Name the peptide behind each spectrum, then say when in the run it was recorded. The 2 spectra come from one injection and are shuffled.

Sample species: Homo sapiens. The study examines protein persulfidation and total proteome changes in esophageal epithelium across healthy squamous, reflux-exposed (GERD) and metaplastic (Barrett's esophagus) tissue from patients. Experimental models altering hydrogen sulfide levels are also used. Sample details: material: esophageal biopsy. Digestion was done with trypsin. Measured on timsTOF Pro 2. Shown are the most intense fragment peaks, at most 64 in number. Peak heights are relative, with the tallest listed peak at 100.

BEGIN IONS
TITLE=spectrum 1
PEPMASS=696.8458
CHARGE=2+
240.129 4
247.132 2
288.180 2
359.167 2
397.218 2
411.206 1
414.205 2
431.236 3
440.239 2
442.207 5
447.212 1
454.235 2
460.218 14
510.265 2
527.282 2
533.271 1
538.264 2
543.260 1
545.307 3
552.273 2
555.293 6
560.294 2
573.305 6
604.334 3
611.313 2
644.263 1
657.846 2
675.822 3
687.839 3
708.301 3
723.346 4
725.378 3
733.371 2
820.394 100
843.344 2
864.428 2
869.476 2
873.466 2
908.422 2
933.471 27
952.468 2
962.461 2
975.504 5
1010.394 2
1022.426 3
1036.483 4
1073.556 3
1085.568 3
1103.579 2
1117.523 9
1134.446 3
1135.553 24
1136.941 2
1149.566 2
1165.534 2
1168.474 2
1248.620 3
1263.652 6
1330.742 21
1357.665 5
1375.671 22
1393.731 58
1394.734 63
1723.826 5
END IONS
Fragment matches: 431.24 y4; 723.35 y6 +YE; 820.39 y7 +P; 933.47 y8 +L; 1135.55 y9 +W[Oxidation]; 1263.65 y10 +K; 460.22 b3 +EKW[Oxidation]; 573.31 b4 +L; 962.46 b7 +PYE; 414.21 y4-NH3; 543.26 y5-NH3; 442.21 b3-H2O; 555.29 b4-H2O; 545.31 a4; 687.84 precursor-H2O++
First choice: EKW[Oxidation]LPYEAGQR (prob. 0.90)
RT (min): 46.9

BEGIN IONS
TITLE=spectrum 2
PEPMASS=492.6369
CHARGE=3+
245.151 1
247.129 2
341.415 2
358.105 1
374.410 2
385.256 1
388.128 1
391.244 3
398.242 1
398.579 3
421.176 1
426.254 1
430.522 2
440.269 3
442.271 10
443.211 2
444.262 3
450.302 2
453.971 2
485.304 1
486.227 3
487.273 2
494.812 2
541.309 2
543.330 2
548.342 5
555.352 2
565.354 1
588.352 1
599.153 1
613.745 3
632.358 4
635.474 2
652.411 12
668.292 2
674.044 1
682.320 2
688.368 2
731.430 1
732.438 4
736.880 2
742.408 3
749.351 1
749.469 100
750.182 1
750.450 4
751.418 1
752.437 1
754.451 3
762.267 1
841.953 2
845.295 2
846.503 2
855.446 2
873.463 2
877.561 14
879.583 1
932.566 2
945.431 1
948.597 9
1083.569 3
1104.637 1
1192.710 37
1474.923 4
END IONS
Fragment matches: 385.26 y3 +PLR; 442.27 y4 +G; 555.35 y5 +L; 652.41 y6 +P; 749.47 y7 +P; 877.56 y8 +K; 948.60 y9 +A; 548.34 y10++ +F; 1192.71 y11 +P; 398.24 y11+++; 732.44 y7-NH3; 588.35 y11-NH3++; 444.26 internal PFAK; 541.31 internal PFAKP
First choice: LGIPFAKPPLGPLR (prob. 0.99)
RT (min): 97.9